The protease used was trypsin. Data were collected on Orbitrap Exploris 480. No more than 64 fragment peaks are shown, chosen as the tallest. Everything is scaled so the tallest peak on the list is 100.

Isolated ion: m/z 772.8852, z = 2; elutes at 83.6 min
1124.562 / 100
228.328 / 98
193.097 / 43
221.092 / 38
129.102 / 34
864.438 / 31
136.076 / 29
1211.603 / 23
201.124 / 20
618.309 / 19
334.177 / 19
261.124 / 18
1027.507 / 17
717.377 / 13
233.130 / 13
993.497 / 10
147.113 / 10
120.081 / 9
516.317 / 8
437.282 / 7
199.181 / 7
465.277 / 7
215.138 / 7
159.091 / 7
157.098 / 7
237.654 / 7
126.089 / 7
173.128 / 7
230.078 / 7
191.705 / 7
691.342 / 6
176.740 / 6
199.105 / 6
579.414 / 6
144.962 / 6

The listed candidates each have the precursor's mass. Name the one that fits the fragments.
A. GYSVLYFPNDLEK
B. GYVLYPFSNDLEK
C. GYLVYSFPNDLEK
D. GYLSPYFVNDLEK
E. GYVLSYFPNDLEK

D: GYLSPYFVNDLEK. Counting the matched b and y ions gives 3 for A, 3 for B, 5 for C, 9 for D and 3 for E.

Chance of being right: 99%
Identified fragments: 120.081 [F immonium] | 129.102 [y1-H2O+] | 136.076 [Y immonium] | 147.113 [y1+] | 173.128 [internal LS-CO] | 193.097 [a2+] | 201.124 [internal LS] | 221.092 [b2+] | 230.078 [internal ND] | 233.130 [internal PY-CO] | 261.124 [internal PY] | 334.177 [b3+] | 618.309 [y5+] | 717.377 [y6+] | 864.438 [y7+] | 1027.507 [y8+] | 1124.562 [y9+] | 1211.603 [y10+]